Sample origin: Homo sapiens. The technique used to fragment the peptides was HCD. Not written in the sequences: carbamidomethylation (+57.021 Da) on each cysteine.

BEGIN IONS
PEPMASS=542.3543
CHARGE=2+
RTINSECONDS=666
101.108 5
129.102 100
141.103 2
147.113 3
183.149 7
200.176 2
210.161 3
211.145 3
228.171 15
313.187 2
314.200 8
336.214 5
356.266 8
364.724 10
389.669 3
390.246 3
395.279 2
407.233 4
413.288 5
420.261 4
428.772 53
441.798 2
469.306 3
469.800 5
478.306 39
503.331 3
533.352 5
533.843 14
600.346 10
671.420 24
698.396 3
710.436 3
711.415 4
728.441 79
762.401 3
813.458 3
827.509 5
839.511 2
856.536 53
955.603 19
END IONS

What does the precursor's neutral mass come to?
Using (m/z − 1.00728) × 2, the mass is 1082.694 Da.

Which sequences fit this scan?
KVKGPALSRK - confident, 99%

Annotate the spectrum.
129.102 (y1-H2O), 728.441 (y7), 856.536 (y8), 428.772 (y8^2), 478.306 (y9^2), 671.420 (y6), 955.603 (y9), 228.171 (b2), 533.843 (p-NH3^2), 364.724 (y7^2), 356.266 (b3), 413.288 (b4), 336.214 (y6^2), 533.352 (p-H2O^2), 101.108 (a1), 420.261 (y8-NH3^2), 711.415 (y7-NH3), 210.161 (b2-H2O), 390.246 (y3), 710.436 (y7-H2O), 503.331 (y4), 469.306 (b9^2), 211.145 (b2-NH3), 147.113 (y1), 839.511 (y8-NH3), 200.176 (a2), 395.279 (b4-H2O)

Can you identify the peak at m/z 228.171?
m/z 228.171 is identified as b2, representing the first 2 residues (KV), charge 1+.

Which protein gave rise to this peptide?
Gamma-interferon-inducible protein 16 (IFI16, Q16666), residues 88 to 97.

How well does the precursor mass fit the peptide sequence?
Calc. m/z 542.3535, error +1.5 ppm.

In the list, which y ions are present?
y1, y3, y4, y6, y7, y8 and y9.